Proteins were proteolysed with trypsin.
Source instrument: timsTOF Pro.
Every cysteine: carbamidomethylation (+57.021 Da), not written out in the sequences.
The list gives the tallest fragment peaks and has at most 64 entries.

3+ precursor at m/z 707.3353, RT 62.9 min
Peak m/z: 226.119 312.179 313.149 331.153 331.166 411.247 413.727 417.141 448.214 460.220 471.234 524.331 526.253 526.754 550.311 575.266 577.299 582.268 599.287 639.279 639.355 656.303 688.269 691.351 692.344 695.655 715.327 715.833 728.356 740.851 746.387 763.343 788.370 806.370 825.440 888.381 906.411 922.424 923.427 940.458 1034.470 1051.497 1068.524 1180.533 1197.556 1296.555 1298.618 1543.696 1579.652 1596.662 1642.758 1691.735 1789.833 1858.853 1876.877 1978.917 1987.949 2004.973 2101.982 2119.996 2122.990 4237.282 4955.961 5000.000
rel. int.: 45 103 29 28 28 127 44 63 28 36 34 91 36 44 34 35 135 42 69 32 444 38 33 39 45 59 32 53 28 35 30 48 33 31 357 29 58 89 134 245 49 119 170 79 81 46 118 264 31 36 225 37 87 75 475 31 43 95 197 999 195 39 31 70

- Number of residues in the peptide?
  The peptide is 17 residues long.

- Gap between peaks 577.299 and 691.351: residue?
  A gap of 114.052 fits asparagine (N), residue mass 114.043.

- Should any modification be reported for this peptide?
  Nope.

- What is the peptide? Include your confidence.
  DKSFVNMTEQDWDLVHR
Confidence in the match: very strong, 99%
Competing matches: n/a

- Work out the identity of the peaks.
  226.119 -> b2-H2O | 312.179 -> y2 | 313.149 -> b3-H2O | 331.166 -> b3 | 411.247 -> y3 | 417.141 -> internal DWD | 460.220 -> b4-H2O | 524.331 -> y4 | 526.253 -> y8-NH3++ | 526.754 -> y8-NH3++ isotope | 577.299 -> b5 | 599.287 -> y9++ | 639.279 -> b11-H2O++ | 639.355 -> y5 | 691.351 -> b6 | 715.327 -> y11++ | 715.833 -> y11++ isotope | 763.343 -> y12-H2O++ | 825.440 -> y6 | 906.411 -> b8-NH3 | 923.427 -> b8 | 940.458 -> y7 | 1034.470 -> b9-H2O | 1051.497 -> y8-NH3 | 1068.524 -> y8 | 1180.533 -> b10 | 1197.556 -> y9 | 1298.618 -> y10 | 1543.696 -> y12 | 1579.652 -> b13-NH3 | 1596.662 -> b13 | 1642.758 -> y13 | 1691.735 -> b14-H2O | 1789.833 -> y14 | 1858.853 -> y15-H2O | 1876.877 -> y15 | 1987.949 -> y16-NH3 | 2004.973 -> y16 | 2119.996 -> parent

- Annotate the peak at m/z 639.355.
  The ion observed at m/z 639.355 is y5. It represents the last 5 residues (DLVHR), charge 1+.

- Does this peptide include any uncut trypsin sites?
  The number of missed sites is 1: after K2.